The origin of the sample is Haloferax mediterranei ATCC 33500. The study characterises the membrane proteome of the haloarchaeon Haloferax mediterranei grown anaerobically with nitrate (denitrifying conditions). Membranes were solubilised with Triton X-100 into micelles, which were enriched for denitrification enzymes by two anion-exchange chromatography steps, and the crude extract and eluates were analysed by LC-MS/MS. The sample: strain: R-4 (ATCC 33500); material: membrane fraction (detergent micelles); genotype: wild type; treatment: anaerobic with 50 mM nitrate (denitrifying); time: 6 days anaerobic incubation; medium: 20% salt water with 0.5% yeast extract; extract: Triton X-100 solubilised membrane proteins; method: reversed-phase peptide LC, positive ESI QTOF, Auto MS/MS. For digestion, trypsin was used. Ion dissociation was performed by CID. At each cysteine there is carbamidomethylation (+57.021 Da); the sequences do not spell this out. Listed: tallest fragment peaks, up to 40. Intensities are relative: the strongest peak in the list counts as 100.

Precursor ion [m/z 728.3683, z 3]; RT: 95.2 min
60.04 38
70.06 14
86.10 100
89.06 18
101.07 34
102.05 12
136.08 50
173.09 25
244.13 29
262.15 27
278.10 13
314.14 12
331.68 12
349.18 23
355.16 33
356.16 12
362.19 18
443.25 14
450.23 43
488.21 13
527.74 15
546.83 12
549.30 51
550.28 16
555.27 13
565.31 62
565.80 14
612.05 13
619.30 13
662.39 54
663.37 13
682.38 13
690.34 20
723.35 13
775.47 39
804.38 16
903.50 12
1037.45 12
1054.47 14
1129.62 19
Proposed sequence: TAADFLANYSPEQILVTSSR
Est. probability: 0.99
Formula: C96H151N25O33 | Theoretical neutral mass: 2182.0906 Da | Error: -3.5 ppm | Matched intensity: 75% | Protein match: Small ribosomal subunit protein uS2 (rps2P, I3R899) | Location: 121-140 | Organism: Haloferax mediterranei | Stretches of unproven order: T1-A2, D4-L6, Y9-S10, P11-Q13, S19-R20
Ion assignments: 262.15 is y2, 349.18 is y3, 450.23 is y4, 549.30 is y5, 662.39 is y6, 775.47 is y7, 1129.62 is y10, 565.31 is y10(2+), 173.09 is b2, 244.13 is b3, 619.30 is b6, 690.34 is b7, 804.38 is b8, 1054.47 is b10, 443.25 is y8-H2O(2+), 488.21 is b5-H2O, 1037.45 is b10-NH3, 314.14 is internal-SPE, 60.04 is imm(S), 70.06 is imm(P), 86.10 is imm(L/I), 101.07 is imm(Q), 102.05 is imm(E), 136.08 is imm(Y)